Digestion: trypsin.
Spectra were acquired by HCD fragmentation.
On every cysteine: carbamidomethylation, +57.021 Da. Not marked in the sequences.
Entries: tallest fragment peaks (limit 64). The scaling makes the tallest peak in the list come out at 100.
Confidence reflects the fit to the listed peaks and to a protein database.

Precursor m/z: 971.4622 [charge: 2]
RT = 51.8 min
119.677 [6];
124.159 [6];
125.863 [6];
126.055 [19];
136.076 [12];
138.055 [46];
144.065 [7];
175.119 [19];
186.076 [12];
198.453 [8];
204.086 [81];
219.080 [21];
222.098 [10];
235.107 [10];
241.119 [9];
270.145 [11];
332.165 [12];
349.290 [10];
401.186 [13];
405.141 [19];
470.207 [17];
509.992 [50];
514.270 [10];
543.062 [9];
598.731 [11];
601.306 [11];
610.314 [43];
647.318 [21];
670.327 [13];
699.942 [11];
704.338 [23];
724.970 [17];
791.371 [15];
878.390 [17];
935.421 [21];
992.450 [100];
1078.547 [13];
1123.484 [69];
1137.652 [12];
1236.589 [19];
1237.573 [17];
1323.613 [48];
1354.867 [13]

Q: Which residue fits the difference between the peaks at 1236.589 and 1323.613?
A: Taking the difference yields 87.024, in agreement with serine (S), residue mass 87.032.

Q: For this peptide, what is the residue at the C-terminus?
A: Arginine [R].

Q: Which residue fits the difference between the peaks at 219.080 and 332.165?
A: It works out to 113.085, which fits leucine or isoleucine (L/I) (residue mass 113.084).

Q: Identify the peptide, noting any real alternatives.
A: SMISSLSIMGGSSGPPYDR (high)

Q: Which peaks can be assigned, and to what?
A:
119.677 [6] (unknown);
124.159 [6] (unknown);
125.863 [6] (unknown);
126.055 [19] (unknown);
136.076 [12] (imm. Y);
138.055 [46] (unknown);
144.065 [7] (unknown);
175.119 [19] (y1);
186.076 [12] (unknown);
198.453 [8] (unknown);
204.086 [81] (unknown);
219.080 [21] (b2);
222.098 [10] (unknown);
235.107 [10] (unknown);
241.119 [9] (unknown);
270.145 [11] (unknown);
332.165 [12] (b3);
349.290 [10] (unknown);
401.186 [13] (b4-H2O);
405.141 [19] (unknown);
470.207 [17] (unknown);
509.992 [50] (unknown);
514.270 [10] (unknown);
543.062 [9] (unknown);
598.731 [11] (unknown);
601.306 [11] (b6-H2O);
610.314 [43] (unknown);
647.318 [21] (y5);
670.327 [13] (unknown);
699.942 [11] (unknown);
704.338 [23] (y6);
724.970 [17] (unknown);
791.371 [15] (y7);
878.390 [17] (y8);
935.421 [21] (y9);
992.450 [100] (y10);
1078.547 [13] (unknown);
1123.484 [69] (y11);
1137.652 [12] (unknown);
1236.589 [19] (y12);
1237.573 [17] (unknown);
1323.613 [48] (y13);
1354.867 [13] (unknown)